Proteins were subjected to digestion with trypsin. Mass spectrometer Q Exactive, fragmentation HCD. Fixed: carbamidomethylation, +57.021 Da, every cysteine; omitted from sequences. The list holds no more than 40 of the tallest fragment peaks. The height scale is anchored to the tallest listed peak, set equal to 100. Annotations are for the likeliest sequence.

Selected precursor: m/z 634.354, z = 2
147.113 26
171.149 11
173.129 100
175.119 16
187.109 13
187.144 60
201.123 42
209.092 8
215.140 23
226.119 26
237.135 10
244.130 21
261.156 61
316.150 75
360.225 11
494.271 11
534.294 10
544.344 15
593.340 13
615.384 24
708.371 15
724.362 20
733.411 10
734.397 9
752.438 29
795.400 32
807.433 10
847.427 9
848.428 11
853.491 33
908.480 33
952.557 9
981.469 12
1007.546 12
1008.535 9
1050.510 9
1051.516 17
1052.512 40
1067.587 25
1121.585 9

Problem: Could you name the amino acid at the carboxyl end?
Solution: Lysine (K)

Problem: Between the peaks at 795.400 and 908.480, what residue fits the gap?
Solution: Gap 113.080: leucine or isoleucine (L/I), residue mass 113.084.

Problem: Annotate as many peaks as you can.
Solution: y1 +K = 147.113, y2 +N = 261.156, y3 +V = 360.225, y5 +AL = 544.344, y6 +A = 615.384, y7 +H = 752.438, y8 +T = 853.491, y9 +V = 952.557, y10 +D = 1067.587, y10 2+ = 534.294, b2 +SL = 201.123, b3 +D = 316.150, b7 = 724.362, b8 +A = 795.400, b9 +L = 908.480, b10 +V = 1007.546, b11 +N = 1121.585, y2-NH3 = 244.130, a2 = 173.129

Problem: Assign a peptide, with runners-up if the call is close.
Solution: SLDVTHAALVNK
Conf.: 0.99

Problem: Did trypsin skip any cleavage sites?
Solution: No missed sites.

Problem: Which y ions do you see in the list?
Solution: y1, y2, y3, y5, y6, y7, y8, y9 and y10.

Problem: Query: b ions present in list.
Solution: b2, b3, b7, b8, b9, b10 and b11.

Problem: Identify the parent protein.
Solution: Glycine N-acyltransferase (Glyat, Q5PQT3), residues 172 to 183.